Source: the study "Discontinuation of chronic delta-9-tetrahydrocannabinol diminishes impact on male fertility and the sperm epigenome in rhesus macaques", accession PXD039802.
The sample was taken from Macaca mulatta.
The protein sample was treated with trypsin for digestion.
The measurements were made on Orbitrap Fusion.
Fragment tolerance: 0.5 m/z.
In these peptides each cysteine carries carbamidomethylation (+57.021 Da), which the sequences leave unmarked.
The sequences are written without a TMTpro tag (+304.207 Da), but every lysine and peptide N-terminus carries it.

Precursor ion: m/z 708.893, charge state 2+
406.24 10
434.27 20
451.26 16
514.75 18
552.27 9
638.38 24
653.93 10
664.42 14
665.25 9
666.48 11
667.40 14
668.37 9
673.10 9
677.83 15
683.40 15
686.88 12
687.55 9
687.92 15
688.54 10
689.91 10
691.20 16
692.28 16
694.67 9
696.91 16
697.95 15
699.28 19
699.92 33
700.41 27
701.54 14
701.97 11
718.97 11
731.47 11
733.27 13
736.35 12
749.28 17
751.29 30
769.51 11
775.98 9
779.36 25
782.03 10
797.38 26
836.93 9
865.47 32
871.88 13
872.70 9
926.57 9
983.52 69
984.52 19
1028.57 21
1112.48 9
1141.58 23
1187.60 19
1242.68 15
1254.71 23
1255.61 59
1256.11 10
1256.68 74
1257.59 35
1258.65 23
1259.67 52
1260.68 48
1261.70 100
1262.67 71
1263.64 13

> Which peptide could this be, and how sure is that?
EGFINYLTR [0.99]

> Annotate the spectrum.
y4 (552.27) | y5 (666.48) | y6 (779.36) | y7 (926.57) | y8 (983.52) | b1 (434.27) | b3 (638.38) | b4 (751.29) | b5 (865.47) | b6 (1028.57) | b7 (1141.58) | b8 (1242.68) | a1 (406.24) | precursor-H2O++ (699.92) | y8 iso1 (984.52)

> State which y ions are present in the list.
y4, y5, y6, y7 and y8.

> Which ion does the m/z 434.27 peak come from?
m/z 434.27 is assigned as b1, that is, the first residue (E), charge 1+.

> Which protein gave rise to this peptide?
Kunitz-type protease inhibitor 1 (SPINT1, A0A5F8AJH6), residues 135 to 143 (not unique: other genes encoding it, 1).

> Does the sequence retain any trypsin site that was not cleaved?
It has none.